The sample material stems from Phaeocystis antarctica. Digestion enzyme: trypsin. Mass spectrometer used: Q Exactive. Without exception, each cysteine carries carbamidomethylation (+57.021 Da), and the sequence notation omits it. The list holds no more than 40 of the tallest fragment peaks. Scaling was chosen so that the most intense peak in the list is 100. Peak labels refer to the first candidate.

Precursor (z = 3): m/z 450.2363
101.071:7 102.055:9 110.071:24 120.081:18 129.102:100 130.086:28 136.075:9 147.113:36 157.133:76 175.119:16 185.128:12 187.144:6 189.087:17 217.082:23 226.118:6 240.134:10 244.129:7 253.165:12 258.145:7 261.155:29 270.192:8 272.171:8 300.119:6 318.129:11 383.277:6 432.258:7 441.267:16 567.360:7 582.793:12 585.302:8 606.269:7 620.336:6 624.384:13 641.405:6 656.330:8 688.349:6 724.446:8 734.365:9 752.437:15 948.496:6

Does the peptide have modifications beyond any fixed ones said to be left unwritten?
No modifications to list.

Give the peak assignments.
ion	m/z
y1	147.113
y2	261.155
y5	606.269
y6	734.365
y8	948.496
y10(2+)	582.793
b2	185.128
y1-H2O	129.102
y1-NH3	130.086
y2-NH3	244.129
a2	157.133
internal-SET-H2O	300.119
internal-SET	318.129
imm E	102.055

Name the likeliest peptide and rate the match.
* ALSETLKETDNK (prob. 0.99)